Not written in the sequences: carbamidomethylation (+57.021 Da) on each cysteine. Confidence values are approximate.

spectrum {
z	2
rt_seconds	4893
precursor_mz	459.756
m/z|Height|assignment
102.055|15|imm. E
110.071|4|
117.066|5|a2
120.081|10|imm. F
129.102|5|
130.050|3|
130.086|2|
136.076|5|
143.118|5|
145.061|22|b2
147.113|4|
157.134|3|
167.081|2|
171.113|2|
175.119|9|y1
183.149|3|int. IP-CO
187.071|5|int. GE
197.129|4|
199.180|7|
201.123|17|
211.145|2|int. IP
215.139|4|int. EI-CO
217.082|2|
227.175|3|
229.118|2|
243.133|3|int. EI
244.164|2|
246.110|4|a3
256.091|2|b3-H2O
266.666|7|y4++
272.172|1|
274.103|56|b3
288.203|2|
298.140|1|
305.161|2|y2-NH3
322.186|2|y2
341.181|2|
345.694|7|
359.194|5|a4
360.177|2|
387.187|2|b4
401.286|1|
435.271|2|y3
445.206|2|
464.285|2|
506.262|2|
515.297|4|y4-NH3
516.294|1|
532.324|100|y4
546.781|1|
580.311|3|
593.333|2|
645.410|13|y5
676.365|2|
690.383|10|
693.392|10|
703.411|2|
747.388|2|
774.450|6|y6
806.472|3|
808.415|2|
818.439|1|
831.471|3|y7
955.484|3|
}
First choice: SGEIPLFR (0.99)
Elemental formula: C42H67N11O12
Theoretical neutral mass: 917.4971 Da
Backbone bonds with an ion: 7 of 7

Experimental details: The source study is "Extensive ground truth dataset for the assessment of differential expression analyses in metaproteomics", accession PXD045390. Digest: trypsin. MS instrument: Orbitrap Exploris 480 | fragmentation: HCD.